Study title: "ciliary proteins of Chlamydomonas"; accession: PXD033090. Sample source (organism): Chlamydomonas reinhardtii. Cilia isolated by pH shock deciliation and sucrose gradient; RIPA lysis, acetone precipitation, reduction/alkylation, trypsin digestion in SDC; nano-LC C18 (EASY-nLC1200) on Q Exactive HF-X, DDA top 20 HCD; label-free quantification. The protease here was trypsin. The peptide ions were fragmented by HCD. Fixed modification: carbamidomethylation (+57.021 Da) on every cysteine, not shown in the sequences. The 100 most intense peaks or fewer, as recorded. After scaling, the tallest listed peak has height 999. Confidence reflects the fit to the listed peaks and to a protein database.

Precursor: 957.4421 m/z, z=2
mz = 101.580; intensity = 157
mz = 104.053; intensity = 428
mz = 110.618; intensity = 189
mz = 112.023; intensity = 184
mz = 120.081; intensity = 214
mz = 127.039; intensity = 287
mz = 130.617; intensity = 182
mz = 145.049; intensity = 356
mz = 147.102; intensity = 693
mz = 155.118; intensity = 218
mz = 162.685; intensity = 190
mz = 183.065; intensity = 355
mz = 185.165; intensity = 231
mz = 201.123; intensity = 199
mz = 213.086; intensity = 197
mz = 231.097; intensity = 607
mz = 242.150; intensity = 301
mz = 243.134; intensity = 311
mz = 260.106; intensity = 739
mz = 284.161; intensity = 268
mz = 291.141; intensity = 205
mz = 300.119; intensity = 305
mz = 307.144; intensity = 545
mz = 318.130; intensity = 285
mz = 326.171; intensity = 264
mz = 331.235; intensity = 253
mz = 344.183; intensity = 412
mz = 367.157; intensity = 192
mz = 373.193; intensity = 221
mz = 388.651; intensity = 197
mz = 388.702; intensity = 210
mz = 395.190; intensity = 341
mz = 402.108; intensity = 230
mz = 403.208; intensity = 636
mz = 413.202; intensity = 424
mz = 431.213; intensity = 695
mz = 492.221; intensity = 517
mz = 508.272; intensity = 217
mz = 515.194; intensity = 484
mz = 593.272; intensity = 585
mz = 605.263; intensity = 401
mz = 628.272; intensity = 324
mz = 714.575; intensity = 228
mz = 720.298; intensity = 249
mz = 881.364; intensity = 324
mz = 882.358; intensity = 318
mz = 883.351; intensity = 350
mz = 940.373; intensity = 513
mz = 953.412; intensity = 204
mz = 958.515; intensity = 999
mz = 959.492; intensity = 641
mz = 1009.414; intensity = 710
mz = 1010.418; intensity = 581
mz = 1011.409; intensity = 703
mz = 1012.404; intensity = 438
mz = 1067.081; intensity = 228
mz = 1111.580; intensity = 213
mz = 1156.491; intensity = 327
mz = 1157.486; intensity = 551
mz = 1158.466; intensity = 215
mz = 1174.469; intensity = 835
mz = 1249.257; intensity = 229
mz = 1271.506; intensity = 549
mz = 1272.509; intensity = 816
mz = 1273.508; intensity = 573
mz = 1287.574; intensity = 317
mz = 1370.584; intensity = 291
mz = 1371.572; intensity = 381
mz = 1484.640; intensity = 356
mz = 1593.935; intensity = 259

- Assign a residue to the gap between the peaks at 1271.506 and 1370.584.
  gap=99.078; residue=valine (V); residue mass=99.068

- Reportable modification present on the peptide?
  None.

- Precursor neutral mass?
  Evaluating 2 × (m/z − 1.00728) gives 1912.870 Da.

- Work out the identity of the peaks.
  307.144 y2 +CK; 492.221 y4 +GQ; 593.272 y5 +T; 881.364 y7 +CQ; 1009.414 y9 +GA; 1156.491 y10 +F; 1271.506 y11 +D; 1370.584 y12 +V; 201.123 b2 +LS; 431.213 b4 +TE; 284.161 b3-18; 413.202 b4-18; 300.119 internal-STE-18; 318.130 internal-STE; 326.171 internal-TEL-18; 344.183 internal-TEL; 120.081 immonium F; 1010.418 y9 M+1; 1272.509 y11 M+1; 1273.508 y11 M+2

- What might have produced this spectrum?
  * LSTELVDFGACQTGQCK | 0.99

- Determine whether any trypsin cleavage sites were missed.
  Zero.